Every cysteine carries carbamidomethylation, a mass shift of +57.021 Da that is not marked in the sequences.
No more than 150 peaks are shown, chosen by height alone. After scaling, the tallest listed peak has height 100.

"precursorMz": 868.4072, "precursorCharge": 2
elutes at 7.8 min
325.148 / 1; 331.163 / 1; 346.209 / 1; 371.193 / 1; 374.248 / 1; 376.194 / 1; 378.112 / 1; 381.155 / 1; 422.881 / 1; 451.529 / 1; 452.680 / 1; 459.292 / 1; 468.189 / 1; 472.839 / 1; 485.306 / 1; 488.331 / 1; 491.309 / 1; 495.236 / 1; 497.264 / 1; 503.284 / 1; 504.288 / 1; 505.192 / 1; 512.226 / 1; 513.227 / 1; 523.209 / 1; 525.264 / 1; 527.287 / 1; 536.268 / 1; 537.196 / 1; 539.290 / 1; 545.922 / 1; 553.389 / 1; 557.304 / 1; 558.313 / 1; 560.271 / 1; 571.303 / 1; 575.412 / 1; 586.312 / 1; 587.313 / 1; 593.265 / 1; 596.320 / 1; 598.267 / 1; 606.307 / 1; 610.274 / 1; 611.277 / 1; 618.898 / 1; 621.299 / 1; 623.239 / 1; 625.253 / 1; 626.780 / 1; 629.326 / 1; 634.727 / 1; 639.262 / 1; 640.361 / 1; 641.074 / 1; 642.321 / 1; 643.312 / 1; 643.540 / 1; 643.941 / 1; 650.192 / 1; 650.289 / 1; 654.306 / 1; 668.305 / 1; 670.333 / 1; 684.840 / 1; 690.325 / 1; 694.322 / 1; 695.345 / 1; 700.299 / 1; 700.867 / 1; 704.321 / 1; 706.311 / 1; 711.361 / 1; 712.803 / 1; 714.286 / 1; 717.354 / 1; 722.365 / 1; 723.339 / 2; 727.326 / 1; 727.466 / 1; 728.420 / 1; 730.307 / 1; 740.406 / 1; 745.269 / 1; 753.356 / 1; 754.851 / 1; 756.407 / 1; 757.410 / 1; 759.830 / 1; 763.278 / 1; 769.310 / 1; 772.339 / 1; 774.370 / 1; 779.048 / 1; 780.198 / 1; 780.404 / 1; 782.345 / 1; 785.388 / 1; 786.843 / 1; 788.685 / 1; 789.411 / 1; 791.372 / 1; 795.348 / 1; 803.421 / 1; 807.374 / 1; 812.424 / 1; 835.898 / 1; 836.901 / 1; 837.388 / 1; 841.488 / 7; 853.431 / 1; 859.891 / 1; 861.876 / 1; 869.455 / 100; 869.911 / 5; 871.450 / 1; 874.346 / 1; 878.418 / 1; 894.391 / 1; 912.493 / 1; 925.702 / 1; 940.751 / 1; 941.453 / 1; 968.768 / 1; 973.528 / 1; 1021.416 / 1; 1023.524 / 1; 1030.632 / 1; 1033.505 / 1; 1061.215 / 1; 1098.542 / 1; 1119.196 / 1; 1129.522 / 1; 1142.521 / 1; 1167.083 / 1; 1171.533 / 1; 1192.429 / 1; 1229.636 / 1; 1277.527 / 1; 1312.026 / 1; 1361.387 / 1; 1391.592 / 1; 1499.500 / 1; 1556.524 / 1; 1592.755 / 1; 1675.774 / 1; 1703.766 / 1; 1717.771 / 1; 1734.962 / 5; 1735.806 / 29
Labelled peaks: 1735.806 precursor, 859.891 precursor-NH3++, 973.528 y8, 459.292 y4, 763.278 b6, 874.346 b7-NH3, 795.348 b13++, 786.843 b13-NH3++, 639.262 b10++, 346.209 y3, 1277.527 b10, 759.830 b12++, 505.192 b4, 571.303 y5-NH3, 745.269 b6-H2O
Proposed sequence: IDEM[Oxidation]EEKEQELQAK
Confidence: tentative
Neutral mass: 1734.800 Da

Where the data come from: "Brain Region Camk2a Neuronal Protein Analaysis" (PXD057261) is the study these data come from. This sample is of Mus musculus origin. Camk2a+ excitatory neurons in mice were labelled in vivo with a cell-type-specific BONCAT tool (mutant PheRS expressed under Camk2a-Cre), brain regions were dissected, and labelled nascent proteins were enriched and analysed by LC-MS. These runs compare cortex from a BONCAT transgenic mouse with a wild-type background control to identify labelled neuronal proteins. Experimental condition: extract: BONCAT-labelled protein enrichment (DBCO beads). The peptides result from digestion with trypsin. Mass spectrometer: timsTOF Pro.